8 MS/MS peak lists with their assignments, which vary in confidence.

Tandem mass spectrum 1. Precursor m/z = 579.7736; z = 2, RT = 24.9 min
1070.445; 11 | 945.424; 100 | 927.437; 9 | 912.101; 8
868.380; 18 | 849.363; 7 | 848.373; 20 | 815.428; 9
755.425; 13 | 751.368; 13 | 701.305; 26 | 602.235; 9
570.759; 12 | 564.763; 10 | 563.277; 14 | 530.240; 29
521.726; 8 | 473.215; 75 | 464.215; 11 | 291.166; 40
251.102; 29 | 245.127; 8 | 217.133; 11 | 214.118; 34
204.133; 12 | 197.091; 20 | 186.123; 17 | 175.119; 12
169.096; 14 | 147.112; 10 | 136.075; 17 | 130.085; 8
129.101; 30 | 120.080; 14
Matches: {"VNPFVSSDSGK with a sodium ion in place of a proton (+21.982 Da) (unlocalised)": "90%"}
Labelled peaks:
120.080 immonium F
129.101 y1-H2O
130.085 y1-NH3
147.112 y1
186.123 a2
197.091 b2-NH3
204.133 y2
214.118 b2
217.133 int. PF-CO
245.127 int. PF
291.166 y3
464.215 y9-H2O++
473.215 y9++
521.726 y10-NH3++
530.240 y10++
602.235 y6
701.305 y7
848.373 y8
868.380 b8
945.424 y9

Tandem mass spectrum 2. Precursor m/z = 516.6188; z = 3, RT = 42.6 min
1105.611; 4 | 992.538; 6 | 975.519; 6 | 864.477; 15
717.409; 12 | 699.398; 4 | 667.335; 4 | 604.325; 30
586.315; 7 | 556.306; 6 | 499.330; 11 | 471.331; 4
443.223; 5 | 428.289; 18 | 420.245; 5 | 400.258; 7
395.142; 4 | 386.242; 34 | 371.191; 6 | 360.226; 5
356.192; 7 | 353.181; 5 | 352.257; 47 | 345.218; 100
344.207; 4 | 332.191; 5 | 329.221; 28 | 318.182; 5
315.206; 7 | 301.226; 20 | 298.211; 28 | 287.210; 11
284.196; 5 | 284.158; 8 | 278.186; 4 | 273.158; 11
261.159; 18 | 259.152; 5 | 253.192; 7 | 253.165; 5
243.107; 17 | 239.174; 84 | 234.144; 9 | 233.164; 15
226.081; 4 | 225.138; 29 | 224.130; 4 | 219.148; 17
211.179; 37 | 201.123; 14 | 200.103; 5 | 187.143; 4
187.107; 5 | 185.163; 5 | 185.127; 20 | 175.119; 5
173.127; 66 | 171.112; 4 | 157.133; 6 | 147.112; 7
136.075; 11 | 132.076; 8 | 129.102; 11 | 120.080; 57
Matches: {"SLNQLQFLSPK[Carboxymethyl]SK": "75%", "anything else": "25%"}
Labelled peaks:
120.080 immonium F
129.102 y1-H2O
147.112 y1
173.127 a2
201.123 b2
234.144 y2
259.152 y4++
353.181 int. SPK[Carboxymethyl]-H2O
356.192 int. LNQ
371.191 int. SPK[Carboxymethyl]
420.245 y3
443.223 b4
556.306 b5
586.315 y5-H2O
604.325 y5
667.335 b6-NH3
699.398 y6-H2O
717.409 y6
864.477 y7
975.519 y8-NH3
992.538 y8
1105.611 y9

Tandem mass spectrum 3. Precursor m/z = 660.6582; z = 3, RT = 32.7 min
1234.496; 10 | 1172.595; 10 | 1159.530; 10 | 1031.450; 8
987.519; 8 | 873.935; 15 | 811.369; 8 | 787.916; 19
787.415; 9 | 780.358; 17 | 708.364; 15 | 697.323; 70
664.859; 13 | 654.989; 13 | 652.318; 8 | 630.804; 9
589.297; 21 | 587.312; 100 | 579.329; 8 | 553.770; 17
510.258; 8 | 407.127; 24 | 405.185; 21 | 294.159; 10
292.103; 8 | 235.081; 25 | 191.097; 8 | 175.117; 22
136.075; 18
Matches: {"HN[Ammonia-loss]GDFVRPISATDPSVER": "75%", "anything else": "25%"}
Labelled peaks:
175.117 y1
235.081 b2
292.103 b3
294.159 y5++
405.185 b7++
407.127 b4
510.258 b9++
553.770 b10++
587.312 y5
630.804 b12-H2O++
697.323 b13++
780.358 b15-H2O++
787.415 y14++

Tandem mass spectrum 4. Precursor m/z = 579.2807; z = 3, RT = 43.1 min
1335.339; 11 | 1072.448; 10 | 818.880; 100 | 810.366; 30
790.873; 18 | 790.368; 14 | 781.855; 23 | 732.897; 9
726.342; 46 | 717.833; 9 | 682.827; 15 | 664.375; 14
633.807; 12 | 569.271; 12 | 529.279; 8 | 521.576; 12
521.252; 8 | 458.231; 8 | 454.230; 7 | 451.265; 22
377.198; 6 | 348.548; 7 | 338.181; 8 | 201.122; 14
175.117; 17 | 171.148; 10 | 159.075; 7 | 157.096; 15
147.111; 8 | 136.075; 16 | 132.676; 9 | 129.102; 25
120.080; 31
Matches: {"VGQSEVSTFDNVIYR + a sodium ion in place of a proton (+21.982 Da) (site open)": "90%"}
Labelled peaks:
120.080 immonium F
129.102 a2
136.075 immonium Y
157.096 b2
175.117 y1
338.181 y2
451.265 y3
664.375 y5
682.827 y11++
717.833 y12-NH3++
726.342 y12++
781.855 y13-NH3++
790.368 y13++
790.873 y13++ iso1
810.366 b8
818.880 y14++
1072.448 b10

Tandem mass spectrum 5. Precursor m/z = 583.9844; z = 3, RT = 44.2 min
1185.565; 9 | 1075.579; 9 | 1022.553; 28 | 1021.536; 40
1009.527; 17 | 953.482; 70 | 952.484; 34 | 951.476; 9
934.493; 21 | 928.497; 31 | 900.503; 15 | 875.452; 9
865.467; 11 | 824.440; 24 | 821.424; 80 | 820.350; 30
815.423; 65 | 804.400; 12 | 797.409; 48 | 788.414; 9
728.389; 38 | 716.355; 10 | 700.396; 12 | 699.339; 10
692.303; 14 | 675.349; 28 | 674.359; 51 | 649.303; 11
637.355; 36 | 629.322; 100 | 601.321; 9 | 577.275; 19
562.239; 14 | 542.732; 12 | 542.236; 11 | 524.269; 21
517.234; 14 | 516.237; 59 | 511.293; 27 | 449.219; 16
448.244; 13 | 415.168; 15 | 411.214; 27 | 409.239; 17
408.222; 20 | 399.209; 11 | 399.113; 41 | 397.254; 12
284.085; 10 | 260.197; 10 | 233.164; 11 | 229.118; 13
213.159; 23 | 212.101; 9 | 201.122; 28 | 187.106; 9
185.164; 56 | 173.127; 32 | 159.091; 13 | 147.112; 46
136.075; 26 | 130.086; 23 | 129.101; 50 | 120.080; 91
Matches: {"TREEIVSLFYNHIK at M+1": "99%"}
Share of listed intensity explained: 64%
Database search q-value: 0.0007
Order not fixed by the main ion series: R2-E4
Labelled peaks:
120.080 immonium F
129.101 y1-H2O
130.086 y1-NH3
136.075 immonium Y
147.112 y1
173.127 int. SL-CO
185.164 int. IV-CO
187.106 int. VS
201.122 int. SL
213.159 int. IV
260.197 y2
397.254 y3
399.209 b7-H2O++
411.214 y6++
415.168 int. YNH
511.293 y4
516.237 b4
562.239 int. FYNH
629.322 b5
674.359 y5
700.396 a6
728.389 b6
797.409 b7-H2O
804.400 y6-NH3
815.423 b7
821.424 y6
824.440 y13++
928.497 b8
934.493 y7
1021.536 y8
1075.579 b9

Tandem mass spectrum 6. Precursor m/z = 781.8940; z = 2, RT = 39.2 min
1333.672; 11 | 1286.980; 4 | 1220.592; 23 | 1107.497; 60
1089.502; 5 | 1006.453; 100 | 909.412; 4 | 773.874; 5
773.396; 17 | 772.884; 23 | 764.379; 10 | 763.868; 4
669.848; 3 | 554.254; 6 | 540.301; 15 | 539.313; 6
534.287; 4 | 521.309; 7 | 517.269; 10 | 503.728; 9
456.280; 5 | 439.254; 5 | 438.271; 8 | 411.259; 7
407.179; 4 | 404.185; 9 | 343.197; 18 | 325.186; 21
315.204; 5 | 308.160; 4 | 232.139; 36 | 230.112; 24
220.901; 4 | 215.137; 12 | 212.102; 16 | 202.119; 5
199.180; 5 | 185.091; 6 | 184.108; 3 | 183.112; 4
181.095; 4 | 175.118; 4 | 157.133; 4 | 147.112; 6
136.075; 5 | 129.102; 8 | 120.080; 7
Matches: {"QTLITPYNDLGN[Deamidated]GR": "99%"}
Share of listed intensity explained: 79%
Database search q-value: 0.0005
Order not fixed by the main ion series: Q1-T2, Y7-D9, G11-N12
Labelled peaks:
136.075 immonium Y
175.118 y1
202.119 a2
212.102 b2-H2O
215.137 int. TL
230.112 b2
232.139 y2
315.204 a3
325.186 b3-H2O
343.197 b3
404.185 y4
438.271 b4-H2O
439.254 b4-NH3
456.280 b4
503.728 y9++
517.269 y5
539.313 b5-H2O
540.301 b5-NH3
554.254 y10++
772.884 p-H2O++
909.412 y8
1006.453 y9
1089.502 y10-H2O
1107.497 y10
1220.592 y11
1333.672 y12

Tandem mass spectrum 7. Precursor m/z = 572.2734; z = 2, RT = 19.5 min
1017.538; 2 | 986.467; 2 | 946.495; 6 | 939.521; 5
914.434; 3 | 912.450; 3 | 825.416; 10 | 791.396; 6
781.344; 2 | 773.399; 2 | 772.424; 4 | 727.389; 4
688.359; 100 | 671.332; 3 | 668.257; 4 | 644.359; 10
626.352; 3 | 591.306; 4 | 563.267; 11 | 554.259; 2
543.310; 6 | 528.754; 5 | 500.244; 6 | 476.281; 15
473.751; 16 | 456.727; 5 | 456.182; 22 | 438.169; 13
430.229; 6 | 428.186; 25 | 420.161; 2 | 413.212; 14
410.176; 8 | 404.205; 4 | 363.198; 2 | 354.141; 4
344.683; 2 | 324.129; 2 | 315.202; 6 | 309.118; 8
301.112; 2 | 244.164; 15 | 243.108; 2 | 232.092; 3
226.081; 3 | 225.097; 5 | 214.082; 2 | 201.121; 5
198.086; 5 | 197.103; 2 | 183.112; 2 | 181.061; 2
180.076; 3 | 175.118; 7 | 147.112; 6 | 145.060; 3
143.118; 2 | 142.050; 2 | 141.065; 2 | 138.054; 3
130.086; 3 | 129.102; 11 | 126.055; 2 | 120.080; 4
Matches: {"SGSSHPDLSTR": "99%"}
Share of listed intensity explained: 62%
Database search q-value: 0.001
Order not fixed by the main ion series: S9-T10
Labelled peaks:
145.060 b2
175.118 y1
183.112 int. LS-H2O
197.103 int. SH-CO
201.121 int. LS
214.082 b3-H2O
225.097 int. SH
232.092 b3
301.112 b4-H2O
344.683 y6++
363.198 y3
404.205 y7-H2O++
413.212 y7++
428.186 a5
438.169 b5-H2O
456.182 b5
456.727 y8++
476.281 y4
500.244 y9++
528.754 y10++
563.267 p-H2O++
591.306 y5
668.257 b7
671.332 y6-NH3
688.359 y6
781.344 b8
825.416 y7
912.450 y8

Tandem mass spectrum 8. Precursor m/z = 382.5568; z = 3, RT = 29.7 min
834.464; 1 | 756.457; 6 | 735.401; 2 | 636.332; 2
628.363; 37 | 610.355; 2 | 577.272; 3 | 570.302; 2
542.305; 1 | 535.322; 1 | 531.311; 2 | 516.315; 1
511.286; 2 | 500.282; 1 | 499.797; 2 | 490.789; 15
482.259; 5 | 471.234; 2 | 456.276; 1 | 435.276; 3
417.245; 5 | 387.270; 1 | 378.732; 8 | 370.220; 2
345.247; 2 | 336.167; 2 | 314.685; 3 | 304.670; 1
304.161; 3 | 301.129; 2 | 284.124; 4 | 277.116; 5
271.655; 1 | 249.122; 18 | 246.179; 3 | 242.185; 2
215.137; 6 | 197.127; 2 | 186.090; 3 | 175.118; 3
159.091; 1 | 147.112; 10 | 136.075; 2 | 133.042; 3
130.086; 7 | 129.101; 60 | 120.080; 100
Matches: {"FEIKPE[Carbamidomethyl]VVK": "90%"}
Share of listed intensity explained: 85%
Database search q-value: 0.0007
Order not fixed by the main ion series: none
Labelled peaks:
120.080 immonium F
129.101 y1-H2O
130.086 y1-NH3
147.112 y1
242.185 int. IK
246.179 y2
249.122 a2
277.116 b2
284.124 int. PE[Carbamidomethyl]
314.685 y5++
345.247 y3
370.220 y6-NH3++
378.732 y6++
435.276 y7++
482.259 int. PE[Carbamidomethyl]VV
490.789 y8-H2O++
499.797 y8++
511.286 int. KPE[Carbamidomethyl]V
531.311 y4
610.355 y5-H2O
628.363 y5
756.457 y6

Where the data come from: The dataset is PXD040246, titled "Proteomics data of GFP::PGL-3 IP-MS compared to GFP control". The biological source of the sample is Caenorhabditis elegans. Immunoprecipitation-mass spectrometry was used to identify protein components of PGL granules in heat-stressed Caenorhabditis elegans embryos. GFP::PGL-3 was pulled down with GFP-Trap beads from extracts of embryos grown at 26 °C and compared with a GFP-only control pull-down. Experimental condition: material: embryos; treatment: heat stress (26 °C); extract: GFP-Trap immunoprecipitation. The sample was digested using trypsin. The instrument was Orbitrap Exploris 480, and the fragmentation method was HCD.